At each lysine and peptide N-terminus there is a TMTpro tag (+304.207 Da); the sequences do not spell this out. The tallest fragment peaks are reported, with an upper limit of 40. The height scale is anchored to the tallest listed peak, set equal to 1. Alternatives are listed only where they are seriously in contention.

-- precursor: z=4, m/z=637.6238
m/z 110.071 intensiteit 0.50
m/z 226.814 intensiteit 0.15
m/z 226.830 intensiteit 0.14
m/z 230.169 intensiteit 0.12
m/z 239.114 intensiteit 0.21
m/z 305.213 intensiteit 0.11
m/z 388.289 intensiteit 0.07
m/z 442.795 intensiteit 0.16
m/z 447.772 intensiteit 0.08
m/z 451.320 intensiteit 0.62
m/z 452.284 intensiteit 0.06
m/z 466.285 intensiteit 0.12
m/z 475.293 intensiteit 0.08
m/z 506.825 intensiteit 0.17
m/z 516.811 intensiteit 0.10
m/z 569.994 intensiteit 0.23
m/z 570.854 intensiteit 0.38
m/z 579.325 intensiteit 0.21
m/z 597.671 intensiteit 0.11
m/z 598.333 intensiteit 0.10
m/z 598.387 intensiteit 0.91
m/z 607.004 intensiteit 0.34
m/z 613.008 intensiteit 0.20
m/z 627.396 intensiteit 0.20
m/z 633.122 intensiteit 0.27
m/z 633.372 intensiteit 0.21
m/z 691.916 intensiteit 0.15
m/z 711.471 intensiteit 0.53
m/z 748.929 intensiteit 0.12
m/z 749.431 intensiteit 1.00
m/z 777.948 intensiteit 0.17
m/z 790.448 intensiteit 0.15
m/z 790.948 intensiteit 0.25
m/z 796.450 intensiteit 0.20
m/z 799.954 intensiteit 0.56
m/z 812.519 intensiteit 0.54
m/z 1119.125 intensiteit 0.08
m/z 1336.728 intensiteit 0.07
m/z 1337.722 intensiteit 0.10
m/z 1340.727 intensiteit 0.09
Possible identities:
#1 FKQQLEDTHTLFK (firm, 99%)
Formula: C99[13C]21H190N22[15N]6O31; Precursor mass error: -0.7 ppm; Intensity explained: 76%; Bond coverage: 12 of 12; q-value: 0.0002; Protein match: SohB protein, peptidase U7 family (sohB, Q6ML34); Neutral mass: 2546.466 Da; Residues the ladder does not order: none
Interpreted peaks:
  749.431 b7++
  598.387 y2
  451.320 y1
  799.954 b8++
  812.519 y4
  711.471 y3
  110.071 H immonium
  570.854 b4++
  633.122 parent-H2O++++
  790.948 b8-H2O++
  239.114 int. TH
  633.372 parent-NH3++++
  579.325 b9+++
  627.396 b5++
  613.008 b10+++
  506.825 b3++
  442.795 b2++
  691.916 b6++
  466.285 y5-H2O++
  305.213 intact tag
  516.811 y6-H2O++
  475.293 y5++
  452.284 b1

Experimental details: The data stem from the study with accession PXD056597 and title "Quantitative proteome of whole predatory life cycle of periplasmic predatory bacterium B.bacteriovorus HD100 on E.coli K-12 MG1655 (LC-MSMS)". The sample comes from Bdellovibrio bacteriovorus HD100. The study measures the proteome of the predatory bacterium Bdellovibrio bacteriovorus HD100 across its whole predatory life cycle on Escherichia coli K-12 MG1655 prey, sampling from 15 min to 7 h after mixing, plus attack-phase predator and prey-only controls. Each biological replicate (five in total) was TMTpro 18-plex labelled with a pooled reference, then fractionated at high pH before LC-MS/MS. The sample: strain: HD100 and K-12 MG1655; material: cell pellet; genotype: wild type; medium: Ca/HEPES buffer. Proteolysis was carried out with trypsin. Which instrument? Orbitrap Fusion Lumos.